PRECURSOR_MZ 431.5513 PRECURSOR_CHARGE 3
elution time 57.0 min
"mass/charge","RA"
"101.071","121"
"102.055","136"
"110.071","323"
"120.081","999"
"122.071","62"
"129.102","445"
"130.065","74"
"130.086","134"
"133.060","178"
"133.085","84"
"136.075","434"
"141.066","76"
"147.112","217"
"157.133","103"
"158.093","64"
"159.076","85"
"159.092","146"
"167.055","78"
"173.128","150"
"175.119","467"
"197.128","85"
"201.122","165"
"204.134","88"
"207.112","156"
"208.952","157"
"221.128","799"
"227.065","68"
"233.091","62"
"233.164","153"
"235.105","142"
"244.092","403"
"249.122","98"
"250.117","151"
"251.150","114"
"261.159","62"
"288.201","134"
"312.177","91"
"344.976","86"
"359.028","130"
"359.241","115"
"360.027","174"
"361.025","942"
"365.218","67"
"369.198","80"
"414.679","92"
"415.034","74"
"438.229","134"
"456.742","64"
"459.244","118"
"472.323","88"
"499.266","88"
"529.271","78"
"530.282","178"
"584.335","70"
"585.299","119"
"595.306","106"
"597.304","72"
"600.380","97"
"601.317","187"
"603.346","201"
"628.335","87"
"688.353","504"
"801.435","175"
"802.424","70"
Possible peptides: {"TFDQISAAFHR": 0.99}
PTMs: none
Theoretical neutral mass: 1291.6309 Da
Share of listed intensity explained: 36%
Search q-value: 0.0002
Protein: Solute carrier family 2, facilitated glucose transporter member 4 (SLC2A4, P14672)
Location: 475-485
Taxon: Homo sapiens
Neutral mass: 1291.632 Da
Order not shown by the fragments: T1-F2, D3-Q4
Ion assignments: Q immonium 101.071; H immonium 110.071; F immonium 120.081; y1-NH3 158.093; y1 175.119; a2 221.128; b2 249.122; y2 312.177; y8-NH3++ 456.742; y3 459.244; y4 530.282; y5 601.317; y6 688.353; y7 801.435

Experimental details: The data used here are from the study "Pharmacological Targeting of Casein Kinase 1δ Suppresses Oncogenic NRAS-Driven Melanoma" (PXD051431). Species: Homo sapiens. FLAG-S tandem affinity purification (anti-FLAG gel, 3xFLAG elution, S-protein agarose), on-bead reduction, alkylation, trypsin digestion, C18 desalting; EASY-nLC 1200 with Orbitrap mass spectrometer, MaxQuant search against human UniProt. Recorded for this sample: material: cells; treatment: bait: FLAG-S-USP46; extract: tandem affinity purification (anti-FLAG then S-protein). The digest was prepared with trypsin. Mass spectrometer: Q Exactive. Fragmentation method: HCD.